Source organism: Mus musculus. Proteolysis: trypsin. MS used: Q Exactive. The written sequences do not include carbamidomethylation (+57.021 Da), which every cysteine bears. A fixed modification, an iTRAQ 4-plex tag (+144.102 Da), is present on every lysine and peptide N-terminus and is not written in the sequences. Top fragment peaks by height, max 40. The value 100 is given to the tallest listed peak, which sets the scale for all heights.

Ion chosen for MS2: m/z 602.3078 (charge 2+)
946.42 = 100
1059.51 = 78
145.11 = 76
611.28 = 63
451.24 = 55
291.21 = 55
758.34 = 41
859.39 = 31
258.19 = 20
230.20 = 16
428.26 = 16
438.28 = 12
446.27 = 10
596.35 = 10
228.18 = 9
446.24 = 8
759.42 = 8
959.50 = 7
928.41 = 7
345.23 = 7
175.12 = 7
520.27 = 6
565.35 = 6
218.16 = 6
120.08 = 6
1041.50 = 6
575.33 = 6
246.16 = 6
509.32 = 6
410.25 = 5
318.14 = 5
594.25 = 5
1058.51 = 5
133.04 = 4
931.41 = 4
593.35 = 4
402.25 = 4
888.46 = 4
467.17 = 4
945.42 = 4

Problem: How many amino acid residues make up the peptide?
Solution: 7 residues in total.

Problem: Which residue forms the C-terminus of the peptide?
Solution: Lysine (K).

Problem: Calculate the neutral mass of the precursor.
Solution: First m/z − 1.00728, then × 2: 1202.601 Da.

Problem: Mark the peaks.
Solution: y1+ 291.21, y2+ 451.24, y3+ 611.28, y4+ 758.34, y5+ 859.39, y6+ 946.42, b1+ 258.19, b2+ 345.23, b3+ 446.27, y3-NH3+ 594.25, y6-H2O+ 928.41, b3-H2O+ 428.26, b4-H2O+ 575.33, a1+ 230.20, imm(F) 120.08, imm(C(cam)) 133.04, whole tag 145.11

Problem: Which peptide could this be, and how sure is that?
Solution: ISTFCCK
Probability: 99%

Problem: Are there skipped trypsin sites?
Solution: No.

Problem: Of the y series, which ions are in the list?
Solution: y1, y2, y3, y4, y5 and y6.